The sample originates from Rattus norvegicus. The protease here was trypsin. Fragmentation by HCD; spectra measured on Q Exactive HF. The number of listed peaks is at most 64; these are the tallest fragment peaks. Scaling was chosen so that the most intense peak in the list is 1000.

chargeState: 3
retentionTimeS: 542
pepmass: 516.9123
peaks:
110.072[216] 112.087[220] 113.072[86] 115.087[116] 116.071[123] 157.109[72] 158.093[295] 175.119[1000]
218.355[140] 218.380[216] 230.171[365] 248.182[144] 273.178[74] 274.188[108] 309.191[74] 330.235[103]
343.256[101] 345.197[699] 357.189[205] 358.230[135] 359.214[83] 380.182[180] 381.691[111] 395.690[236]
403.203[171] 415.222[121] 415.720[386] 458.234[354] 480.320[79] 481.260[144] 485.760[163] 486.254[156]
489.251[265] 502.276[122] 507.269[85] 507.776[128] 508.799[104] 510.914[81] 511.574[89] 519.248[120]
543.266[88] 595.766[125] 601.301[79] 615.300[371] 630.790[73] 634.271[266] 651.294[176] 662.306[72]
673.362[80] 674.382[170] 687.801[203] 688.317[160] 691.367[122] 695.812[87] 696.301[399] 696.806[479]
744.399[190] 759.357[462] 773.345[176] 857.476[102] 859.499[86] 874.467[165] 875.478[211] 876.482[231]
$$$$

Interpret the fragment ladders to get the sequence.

The precursor ion at m/z 516.9123 carries charge 3+, so its neutral mass is 1547.715 Da.

Starting from water plus a proton (19.018), the y series reads from the C-terminus:
y1 175.119: +156.101 = R
y ion 403.203: +228.084 = a gap that fits M + P, or N + N (order open)
y ion 502.276: +99.073 = V
y ion 662.306: +160.030 = C(+57.02)
y ion 759.357: +97.051 = P
Remaining mass between the last y ion and MH+: 789.37 = a gap (residues unknown)

b ladder, starting at 1.007 for a proton, read from the N-terminus:
b1 359.214: +358.207 = E with the terminal +229.16
b2 519.248: +160.034 = C(+57.02)
b3 634.271: +115.023 = D

The complement of y 759.357 lies 156.10 from b 634.271: R

That gives [TMT6plex]-EC[Carbamidomethyl]DRPC[Carbamidomethyl]V<228.084>R; these steps do not settle the rest.

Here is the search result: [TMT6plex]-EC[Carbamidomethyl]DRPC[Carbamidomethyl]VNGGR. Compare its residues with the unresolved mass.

NGG accounts for the 228.084 gap (calc. 228.086).
Whole peptide: calculated 1547.714 Da, measured 1547.715.

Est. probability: 99%
Peak annotations:
- 112.087: R-NH3 immonium
- 157.109: y1-H2O
- 158.093: y1-NH3
- 175.119: y1
- 230.171: tag ion
- 359.214: b1
- 380.182: y7²⁺
- 395.690: b4²⁺
- 403.203: y4
- 458.234: y8²⁺
- 502.276: y5
- 510.914: p-H2O³⁺
- 519.248: b2
- 595.766: y10²⁺
- 630.790: b8²⁺
- 634.271: b3
- 662.306: y6
- 687.801: b10²⁺
- 759.357: y7
- 773.345: b4-NH3